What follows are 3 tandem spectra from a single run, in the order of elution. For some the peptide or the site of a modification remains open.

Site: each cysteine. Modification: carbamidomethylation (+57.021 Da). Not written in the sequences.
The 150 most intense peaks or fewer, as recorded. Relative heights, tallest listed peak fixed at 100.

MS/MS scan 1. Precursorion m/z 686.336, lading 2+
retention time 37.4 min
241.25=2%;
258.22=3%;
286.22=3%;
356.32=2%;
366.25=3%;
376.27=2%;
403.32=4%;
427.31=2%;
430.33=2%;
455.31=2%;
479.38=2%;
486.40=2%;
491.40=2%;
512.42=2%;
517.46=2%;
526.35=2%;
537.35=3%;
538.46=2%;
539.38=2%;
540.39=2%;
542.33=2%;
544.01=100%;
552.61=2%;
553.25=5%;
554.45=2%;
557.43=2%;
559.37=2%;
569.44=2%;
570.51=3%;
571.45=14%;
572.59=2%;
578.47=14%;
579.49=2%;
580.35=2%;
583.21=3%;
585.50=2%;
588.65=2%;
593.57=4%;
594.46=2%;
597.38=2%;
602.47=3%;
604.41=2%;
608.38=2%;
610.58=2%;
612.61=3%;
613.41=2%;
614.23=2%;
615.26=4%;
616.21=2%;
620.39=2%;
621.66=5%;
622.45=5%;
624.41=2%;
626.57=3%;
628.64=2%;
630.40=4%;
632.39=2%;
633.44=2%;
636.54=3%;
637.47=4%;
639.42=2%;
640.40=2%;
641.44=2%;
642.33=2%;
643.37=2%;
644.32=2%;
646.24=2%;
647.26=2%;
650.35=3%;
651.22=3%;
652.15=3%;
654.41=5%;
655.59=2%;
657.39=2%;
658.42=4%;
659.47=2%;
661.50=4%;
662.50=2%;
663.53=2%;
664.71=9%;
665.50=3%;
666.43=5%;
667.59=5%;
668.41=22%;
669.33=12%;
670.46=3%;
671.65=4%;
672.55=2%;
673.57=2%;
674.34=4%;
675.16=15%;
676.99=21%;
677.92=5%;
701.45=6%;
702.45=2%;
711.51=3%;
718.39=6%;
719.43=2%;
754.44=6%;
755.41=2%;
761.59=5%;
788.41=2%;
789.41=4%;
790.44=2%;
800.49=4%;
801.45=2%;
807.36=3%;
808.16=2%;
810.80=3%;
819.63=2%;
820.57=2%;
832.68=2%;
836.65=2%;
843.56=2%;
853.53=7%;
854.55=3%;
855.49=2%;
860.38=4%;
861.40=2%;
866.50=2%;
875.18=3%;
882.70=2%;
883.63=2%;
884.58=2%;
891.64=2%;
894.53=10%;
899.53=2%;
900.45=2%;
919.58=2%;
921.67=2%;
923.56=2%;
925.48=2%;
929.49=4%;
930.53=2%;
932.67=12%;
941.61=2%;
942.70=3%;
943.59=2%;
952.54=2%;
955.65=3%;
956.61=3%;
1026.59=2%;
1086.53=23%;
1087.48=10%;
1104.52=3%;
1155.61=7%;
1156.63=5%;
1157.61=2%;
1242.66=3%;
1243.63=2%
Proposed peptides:
- WVPEAAGGLDGGSR (0.85)
Elemental formula: C59H90N18O20
Peaks accounted for: 258.22 [a2+]; 286.22 [b2+]; 491.40 [y5+]; 512.42 [b4+]; 544.01 [y12++]; 654.41 [b6+]; 655.59 [b6+ isotope]; 711.51 [b7+]; 718.39 [y8+]; 719.43 [y8+ isotope]; 789.41 [y9+]; 790.44 [y9+ isotope]; 860.38 [y10+]; 861.40 [y10+ isotope]; 1086.53 [y12+]; 1087.48 [y12+ isotope]

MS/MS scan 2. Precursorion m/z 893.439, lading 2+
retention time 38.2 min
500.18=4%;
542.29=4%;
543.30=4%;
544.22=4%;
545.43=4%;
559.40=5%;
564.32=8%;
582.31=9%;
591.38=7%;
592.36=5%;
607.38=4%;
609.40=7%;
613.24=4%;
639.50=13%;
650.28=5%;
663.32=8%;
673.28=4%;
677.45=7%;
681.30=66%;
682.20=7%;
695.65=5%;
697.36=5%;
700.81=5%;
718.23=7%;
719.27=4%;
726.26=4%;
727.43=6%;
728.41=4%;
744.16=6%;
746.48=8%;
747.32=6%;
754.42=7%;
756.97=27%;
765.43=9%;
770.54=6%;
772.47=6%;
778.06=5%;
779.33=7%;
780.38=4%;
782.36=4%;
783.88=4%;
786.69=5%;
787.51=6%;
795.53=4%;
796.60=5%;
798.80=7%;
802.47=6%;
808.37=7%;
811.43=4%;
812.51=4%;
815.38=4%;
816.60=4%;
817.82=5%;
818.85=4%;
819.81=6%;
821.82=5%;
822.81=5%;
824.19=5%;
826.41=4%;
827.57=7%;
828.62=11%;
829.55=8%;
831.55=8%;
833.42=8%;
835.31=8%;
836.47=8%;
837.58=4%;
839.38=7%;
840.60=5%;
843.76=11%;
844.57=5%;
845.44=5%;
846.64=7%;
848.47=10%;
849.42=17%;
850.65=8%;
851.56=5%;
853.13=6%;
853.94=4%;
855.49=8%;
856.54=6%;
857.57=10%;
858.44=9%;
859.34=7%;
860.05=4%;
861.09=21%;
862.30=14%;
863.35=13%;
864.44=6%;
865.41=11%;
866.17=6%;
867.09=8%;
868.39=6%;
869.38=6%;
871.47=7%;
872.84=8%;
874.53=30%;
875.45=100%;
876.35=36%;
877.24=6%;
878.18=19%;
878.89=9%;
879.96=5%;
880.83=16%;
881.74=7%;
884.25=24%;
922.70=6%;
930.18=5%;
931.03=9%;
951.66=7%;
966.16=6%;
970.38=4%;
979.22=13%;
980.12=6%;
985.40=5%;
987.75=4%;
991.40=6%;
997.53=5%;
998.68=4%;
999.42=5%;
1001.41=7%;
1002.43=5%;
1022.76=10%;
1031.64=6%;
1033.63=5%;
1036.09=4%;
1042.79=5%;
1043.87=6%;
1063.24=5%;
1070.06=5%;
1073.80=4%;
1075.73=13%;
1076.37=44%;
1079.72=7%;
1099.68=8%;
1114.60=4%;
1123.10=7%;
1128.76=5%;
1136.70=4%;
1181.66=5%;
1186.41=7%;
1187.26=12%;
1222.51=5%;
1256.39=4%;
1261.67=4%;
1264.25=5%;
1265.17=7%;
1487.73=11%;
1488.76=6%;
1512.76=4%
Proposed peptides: no reliable match

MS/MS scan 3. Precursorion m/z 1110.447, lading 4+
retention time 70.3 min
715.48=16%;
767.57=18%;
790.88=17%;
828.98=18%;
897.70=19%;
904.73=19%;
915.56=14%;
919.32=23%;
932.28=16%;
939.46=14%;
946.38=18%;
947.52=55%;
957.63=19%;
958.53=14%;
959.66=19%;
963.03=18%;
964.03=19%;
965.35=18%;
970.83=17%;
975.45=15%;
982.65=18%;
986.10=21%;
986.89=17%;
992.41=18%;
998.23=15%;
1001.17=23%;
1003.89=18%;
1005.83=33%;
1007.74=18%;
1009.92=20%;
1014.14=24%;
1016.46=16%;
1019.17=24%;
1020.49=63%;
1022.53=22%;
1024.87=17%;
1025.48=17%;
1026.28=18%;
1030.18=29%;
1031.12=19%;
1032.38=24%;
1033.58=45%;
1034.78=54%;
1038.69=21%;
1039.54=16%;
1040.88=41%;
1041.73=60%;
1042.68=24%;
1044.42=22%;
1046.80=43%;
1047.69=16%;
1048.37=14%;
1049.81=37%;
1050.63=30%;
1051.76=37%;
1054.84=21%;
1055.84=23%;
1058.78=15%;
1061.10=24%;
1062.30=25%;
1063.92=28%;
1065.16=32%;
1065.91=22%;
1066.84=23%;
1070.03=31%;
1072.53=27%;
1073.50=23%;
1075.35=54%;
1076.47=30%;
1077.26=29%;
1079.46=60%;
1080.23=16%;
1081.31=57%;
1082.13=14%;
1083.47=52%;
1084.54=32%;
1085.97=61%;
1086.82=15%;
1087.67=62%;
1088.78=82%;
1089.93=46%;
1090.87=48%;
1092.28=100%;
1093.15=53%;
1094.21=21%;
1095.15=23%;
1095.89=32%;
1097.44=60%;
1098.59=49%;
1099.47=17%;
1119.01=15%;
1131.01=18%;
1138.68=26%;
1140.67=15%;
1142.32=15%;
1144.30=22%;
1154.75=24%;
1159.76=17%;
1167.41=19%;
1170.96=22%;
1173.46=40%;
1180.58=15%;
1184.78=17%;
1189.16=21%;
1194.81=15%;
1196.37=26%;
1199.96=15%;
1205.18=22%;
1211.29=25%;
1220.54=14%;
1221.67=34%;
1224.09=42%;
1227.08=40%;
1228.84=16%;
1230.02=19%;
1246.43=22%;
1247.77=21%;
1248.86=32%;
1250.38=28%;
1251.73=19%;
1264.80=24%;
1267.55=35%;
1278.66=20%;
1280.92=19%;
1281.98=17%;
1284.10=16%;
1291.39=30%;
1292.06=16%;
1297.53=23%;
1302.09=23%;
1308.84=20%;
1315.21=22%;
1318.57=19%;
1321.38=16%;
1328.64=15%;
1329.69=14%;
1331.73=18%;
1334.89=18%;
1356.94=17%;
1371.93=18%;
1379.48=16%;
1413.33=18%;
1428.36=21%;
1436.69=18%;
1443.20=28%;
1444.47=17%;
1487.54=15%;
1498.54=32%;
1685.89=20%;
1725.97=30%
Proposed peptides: unknown

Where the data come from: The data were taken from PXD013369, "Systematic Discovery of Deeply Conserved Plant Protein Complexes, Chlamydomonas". Species sampled: Chlamydomonas reinhardtii. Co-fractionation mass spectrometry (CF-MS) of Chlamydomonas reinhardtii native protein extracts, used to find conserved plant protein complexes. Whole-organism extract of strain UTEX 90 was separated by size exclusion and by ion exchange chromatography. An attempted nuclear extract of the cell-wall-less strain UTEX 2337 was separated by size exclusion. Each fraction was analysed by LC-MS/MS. Experimental condition: run type: fraction series; material: whole cells; fraction: 50. Digestion enzyme: trypsin. Fragmented using CID. Expect fragment mass errors of up to 0.5 m/z.